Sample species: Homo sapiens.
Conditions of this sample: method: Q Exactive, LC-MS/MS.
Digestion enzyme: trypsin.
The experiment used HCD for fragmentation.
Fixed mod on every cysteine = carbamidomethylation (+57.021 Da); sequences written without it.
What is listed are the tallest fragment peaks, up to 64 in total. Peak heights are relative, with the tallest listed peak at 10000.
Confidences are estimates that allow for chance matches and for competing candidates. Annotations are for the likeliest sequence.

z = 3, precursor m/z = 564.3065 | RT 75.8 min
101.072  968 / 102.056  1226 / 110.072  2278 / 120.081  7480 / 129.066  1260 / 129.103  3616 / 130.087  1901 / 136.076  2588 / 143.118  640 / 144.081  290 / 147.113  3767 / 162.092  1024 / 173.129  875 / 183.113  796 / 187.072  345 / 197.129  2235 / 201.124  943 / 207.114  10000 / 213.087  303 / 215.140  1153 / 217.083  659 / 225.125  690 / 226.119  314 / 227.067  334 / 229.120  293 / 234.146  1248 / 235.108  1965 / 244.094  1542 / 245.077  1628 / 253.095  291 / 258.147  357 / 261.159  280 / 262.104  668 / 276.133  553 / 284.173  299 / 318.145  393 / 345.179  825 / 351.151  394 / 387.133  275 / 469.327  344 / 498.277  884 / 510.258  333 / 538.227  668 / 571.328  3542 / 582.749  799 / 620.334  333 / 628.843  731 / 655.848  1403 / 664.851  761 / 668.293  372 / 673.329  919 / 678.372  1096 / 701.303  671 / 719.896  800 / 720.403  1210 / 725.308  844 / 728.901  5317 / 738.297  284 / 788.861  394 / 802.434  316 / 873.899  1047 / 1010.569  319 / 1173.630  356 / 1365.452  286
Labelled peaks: {"E immonium": 102.056, "H immonium": 110.072, "F immonium": 120.081, "y1-H2O": 129.103, "y1-NH3": 130.087, "Y immonium": 136.076, "y1": 147.113, "internal TV-CO": 173.129, "internal TV-H2O": 183.113, "internal TV": 201.124, "a2": 207.114, "internal DI": 229.120, "b2": 235.108, "y2": 284.173, "b3-H2O": 318.145, "internal IRAK": 469.327, "y9++": 571.328, "y10-NH3++": 620.334, "y10++": 628.843, "y5": 673.329, "y11++": 678.372, "y12-H2O++": 719.896, "y12-H2O++ isotope": 720.403, "y12++": 728.901, "y13++": 802.434}
Candidate sequences: {"SFTVDIRAKPEYHK": "99%"}
Modifications: none
Chemical formula: C77H119N21O22
Calculated mass: 1689.8839 Da
Precursor error: +8.2 ppm
Backbone bonds with an ion: 8 of 13
Source protein: Vigilin (HDLBP, Q00341)
Precursor neutral mass: 1689.898 Da
Order not fixed by the main ion series: I6-K9, P10-Y12